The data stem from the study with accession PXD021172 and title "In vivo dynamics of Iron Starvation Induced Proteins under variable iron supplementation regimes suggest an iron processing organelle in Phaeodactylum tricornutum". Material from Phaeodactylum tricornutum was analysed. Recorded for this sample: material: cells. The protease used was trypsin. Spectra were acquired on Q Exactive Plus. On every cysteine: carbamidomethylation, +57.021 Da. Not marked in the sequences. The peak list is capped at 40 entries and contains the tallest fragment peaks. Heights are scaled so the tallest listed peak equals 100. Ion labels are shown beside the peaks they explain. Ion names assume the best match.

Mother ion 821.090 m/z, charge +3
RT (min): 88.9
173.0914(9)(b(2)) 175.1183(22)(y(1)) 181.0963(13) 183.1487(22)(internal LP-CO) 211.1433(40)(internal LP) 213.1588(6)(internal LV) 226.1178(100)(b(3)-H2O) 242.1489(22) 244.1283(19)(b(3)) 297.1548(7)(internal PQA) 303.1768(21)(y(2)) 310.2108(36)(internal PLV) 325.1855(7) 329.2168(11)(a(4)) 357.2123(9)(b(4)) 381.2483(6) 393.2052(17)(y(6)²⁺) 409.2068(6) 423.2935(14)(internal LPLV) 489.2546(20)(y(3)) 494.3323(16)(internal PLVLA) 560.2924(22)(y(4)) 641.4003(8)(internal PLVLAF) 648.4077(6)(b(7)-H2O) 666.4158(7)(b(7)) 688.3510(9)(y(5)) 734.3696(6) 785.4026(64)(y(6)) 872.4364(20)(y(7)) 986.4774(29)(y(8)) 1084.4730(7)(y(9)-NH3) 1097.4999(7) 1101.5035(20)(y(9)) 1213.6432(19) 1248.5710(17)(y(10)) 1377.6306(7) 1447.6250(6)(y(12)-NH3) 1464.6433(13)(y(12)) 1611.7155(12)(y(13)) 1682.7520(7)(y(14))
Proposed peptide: ATALPLVLAFSEFDNSPQAWQR - very strong
Mods: none; Calculated mass: 2460.2438 Da; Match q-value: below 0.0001; Source protein: Pds-like3, phytoene desaturase-like protein (PHATRDRAFT_15806, B7GA36); Location: 138-159; Taxon: Phaeodactylum tricornutum; Neutral mass: 2460.248 Da; Order not shown by the fragments: A1-T2, P5-V7, S11-E12